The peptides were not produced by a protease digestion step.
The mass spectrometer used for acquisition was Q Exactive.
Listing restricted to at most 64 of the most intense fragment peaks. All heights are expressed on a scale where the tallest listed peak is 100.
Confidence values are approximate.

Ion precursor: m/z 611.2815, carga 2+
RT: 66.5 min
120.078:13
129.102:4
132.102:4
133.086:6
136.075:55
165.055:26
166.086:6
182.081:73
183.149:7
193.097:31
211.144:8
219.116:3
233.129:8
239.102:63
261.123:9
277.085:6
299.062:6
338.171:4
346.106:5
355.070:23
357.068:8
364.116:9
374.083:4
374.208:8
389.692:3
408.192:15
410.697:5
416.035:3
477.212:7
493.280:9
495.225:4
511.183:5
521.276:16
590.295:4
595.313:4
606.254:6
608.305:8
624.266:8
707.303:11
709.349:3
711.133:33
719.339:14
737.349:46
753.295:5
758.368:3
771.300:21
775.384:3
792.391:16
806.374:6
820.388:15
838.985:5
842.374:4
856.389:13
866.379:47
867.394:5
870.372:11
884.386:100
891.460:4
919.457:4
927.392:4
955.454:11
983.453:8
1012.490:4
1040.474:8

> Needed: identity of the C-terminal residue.
Tyrosine (Y)

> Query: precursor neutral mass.
The calculation (m/z − 1.00728) × 2 returns 1220.548 Da.

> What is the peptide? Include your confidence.
LPYFSEM[+15.9949]VGY - very high

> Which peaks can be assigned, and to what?
b7: 884.386
y1: 182.081
y2: 239.102
imm. Y: 136.075
b7-H2O: 866.379
b6: 737.349
internal-PYFSEM[+15.9949]: 771.300
b4: 521.276
b7-CH4SO: 820.388
internal-PYF: 408.192
b6-H2O: 719.339
a7: 856.389
a8: 955.454
internal-PY: 261.123
a4: 493.280
internal-SEM[+15.9949]: 364.116
b2: 211.144
b8: 983.453
internal-PYFSE: 624.266
b3: 374.208
b9: 1040.474
b5: 608.305
internal-PY-CO: 233.129
a2: 183.149
internal-EM[+15.9949]: 277.085
internal-SEM[+15.9949]-H2O: 346.106
internal-FSEM[+15.9949]: 511.183
internal-PYFS: 495.225
b8-CH4SO: 919.457
y3: 338.171
b5-H2O: 590.295

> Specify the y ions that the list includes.
y1, y2 and y3.

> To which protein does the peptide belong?
Integrator complex subunit 11 (INTS11, Q5TA45), residues 77 to 86.